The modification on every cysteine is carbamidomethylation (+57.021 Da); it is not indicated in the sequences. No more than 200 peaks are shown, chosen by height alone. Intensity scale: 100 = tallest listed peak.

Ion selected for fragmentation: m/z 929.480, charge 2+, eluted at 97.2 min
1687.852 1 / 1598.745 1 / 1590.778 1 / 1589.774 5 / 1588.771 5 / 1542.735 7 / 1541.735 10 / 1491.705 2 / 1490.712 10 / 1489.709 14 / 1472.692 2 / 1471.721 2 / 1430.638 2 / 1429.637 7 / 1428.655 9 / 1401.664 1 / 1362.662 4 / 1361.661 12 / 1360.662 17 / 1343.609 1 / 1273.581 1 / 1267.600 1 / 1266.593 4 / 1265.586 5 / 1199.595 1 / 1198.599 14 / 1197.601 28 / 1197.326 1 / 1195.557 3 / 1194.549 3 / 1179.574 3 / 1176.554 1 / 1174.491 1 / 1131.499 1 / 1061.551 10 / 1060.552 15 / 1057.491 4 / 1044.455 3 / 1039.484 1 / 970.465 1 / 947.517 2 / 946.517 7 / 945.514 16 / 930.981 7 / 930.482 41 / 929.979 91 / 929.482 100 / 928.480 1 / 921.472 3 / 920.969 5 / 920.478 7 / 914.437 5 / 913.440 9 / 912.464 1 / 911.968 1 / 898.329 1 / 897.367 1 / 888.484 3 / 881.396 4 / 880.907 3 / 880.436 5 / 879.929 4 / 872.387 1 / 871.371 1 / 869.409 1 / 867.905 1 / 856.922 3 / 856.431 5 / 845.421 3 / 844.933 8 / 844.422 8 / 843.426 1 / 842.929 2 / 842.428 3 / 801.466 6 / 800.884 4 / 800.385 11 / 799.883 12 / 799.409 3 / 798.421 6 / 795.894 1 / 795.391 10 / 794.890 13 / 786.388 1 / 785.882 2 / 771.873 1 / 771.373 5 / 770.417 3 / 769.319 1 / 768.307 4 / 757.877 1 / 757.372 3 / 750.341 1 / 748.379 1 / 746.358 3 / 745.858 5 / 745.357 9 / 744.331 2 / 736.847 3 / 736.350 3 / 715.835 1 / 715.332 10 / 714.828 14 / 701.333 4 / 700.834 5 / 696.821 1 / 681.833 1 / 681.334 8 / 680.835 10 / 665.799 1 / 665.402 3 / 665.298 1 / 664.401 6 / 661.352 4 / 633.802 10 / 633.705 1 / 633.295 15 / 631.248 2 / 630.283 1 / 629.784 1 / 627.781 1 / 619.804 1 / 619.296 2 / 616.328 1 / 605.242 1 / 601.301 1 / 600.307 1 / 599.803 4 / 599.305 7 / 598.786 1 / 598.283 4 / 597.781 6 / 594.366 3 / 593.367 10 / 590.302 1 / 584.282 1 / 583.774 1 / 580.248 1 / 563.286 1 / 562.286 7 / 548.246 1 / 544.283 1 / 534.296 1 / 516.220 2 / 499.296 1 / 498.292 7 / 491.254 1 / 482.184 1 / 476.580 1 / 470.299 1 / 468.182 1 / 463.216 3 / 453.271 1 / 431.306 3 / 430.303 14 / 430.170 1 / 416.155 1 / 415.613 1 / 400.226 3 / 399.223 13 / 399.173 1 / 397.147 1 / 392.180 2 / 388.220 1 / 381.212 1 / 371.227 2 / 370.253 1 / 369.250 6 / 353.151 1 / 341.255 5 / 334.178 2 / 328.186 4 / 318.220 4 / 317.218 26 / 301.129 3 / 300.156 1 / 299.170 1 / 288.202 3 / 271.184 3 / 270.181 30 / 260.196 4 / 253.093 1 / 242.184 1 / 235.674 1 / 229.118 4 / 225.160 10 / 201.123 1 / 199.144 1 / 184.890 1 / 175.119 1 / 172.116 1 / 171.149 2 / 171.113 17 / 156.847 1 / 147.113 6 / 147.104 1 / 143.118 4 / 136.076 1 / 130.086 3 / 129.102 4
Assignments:
- y1-18, 129.102
- y1-17, 130.086
- imm Y, 136.076
- a2, 143.118
- y1, 147.113
- b2, 171.113
- int(VV-28), 171.149
- b2 iso1, 172.116
- int(VV), 199.144
- int(VE-28), 201.123
- int(VE), 229.118
- a3, 242.184
- int(HD), 253.093
- y2, 260.196
- b3, 270.181
- b3 iso1, 271.184
- int(YH), 301.129
- y3, 317.218
- y3 iso1, 318.220
- int(VVE), 328.186
- int(YIG), 334.178
- a4, 341.255
- b4, 369.250
- b4 iso1, 370.253
- int(VEY), 392.180
- int(HDGS), 397.147
- int(AVVE), 399.223
- int(AVVE) iso1, 400.226
- int(YHD), 416.155
- int(EYH), 430.170
- y4, 430.303
- y4 iso1, 431.306
- a5, 470.299
- b5, 498.292
- b5 iso1, 499.296
- y11-18(2+), 590.302
- y5, 593.367
- y5 iso1, 594.366
- b11(2+), 597.781
- b11(2+) iso1, 598.283
- b11(2+) iso2, 598.786
- y11(2+), 599.305
- y11(2+) iso1, 599.803
- y11(2+) iso2, 600.307
- b12(2+), 633.295
- b12(2+) iso1, 633.802
- b6, 661.352
- y6, 664.401
- y6 iso1, 665.402
- y12(2+), 680.835
- y12(2+) iso1, 681.334
- y12(2+) iso2, 681.833
- b13(2+), 714.828
- b13(2+) iso1, 715.332
- b13(2+) iso2, 715.835
- y13-18(2+), 736.350
- y13-18(2+) iso1, 736.847
- y13(2+), 745.357
- y13(2+) iso1, 745.858
- y13(2+) iso2, 746.358
- a7, 770.417
- b14(2+), 771.373
- b14(2+) iso1, 771.873
- y14-18(2+), 785.882
- y14-18(2+) iso1, 786.388
- y14(2+), 794.890
- y14(2+) iso1, 795.391
- y14(2+) iso2, 795.894
- b7, 798.421
- b15(2+), 799.883
- b15(2+) iso1, 800.385
- b15(2+) iso2, 800.884
- y7, 801.466
- y15(2+), 844.422
- b16(2+), 856.431
- y8, 888.484
- b8, 913.440
- b8 iso1, 914.437
- prec-18(2+), 920.478
- prec(2+), 929.482
- prec(2+) iso1, 929.979
- prec(2+) iso2, 930.482
- prec(2+) iso3, 930.981
- y9, 945.514
- y9 iso1, 946.517
- y9 iso2, 947.517
- b9, 970.465
- b10-18, 1039.484
- b10, 1057.491
- y10, 1060.552
- y10 iso1, 1061.551
- b11-18, 1176.554
- y11-18, 1179.574
- b11, 1194.549
- b11 iso1, 1195.557
- y11, 1197.601
- y11 iso1, 1198.599
- y11 iso2, 1199.595
- b12, 1265.586
- b12 iso1, 1266.593
- b12 iso2, 1267.600
- y12, 1360.662
- y12 iso1, 1361.661
- y12 iso2, 1362.662
- b13, 1428.655
- y13-17, 1472.692
- y13, 1489.709
- y13 iso1, 1490.712
- y13 iso2, 1491.705
- b14, 1541.735
- b14 iso1, 1542.735
- y14, 1588.771
- y14 iso1, 1589.774
- y14 iso2, 1590.778
- b15, 1598.745
- y15, 1687.852
Top candidate: VAVVEYHDGSHAYIGLK (almost certain, 99%)
Modified residues: none
Backbone bonds with an ion: 15 of 16
Organism: Homo sapiens
Precursor neutral mass: 1856.945 Da
Residues the ladder does not order: V1-A2

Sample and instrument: The specimen is from Homo sapiens. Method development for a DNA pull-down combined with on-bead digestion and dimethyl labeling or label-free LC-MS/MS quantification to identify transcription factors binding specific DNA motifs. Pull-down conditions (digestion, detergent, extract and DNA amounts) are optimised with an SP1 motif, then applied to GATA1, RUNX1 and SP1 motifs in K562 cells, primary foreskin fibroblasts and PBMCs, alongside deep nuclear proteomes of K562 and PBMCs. Sample details: material: peripheral blood mononuclear cell nuclear extract; treatment: none (nuclear proteome); extract: nuclear extract, FASP digest; method: label-free, SAX fractionation; fraction: SAX pH 6. Digested with trypsin. Which fragmentation method? HCD.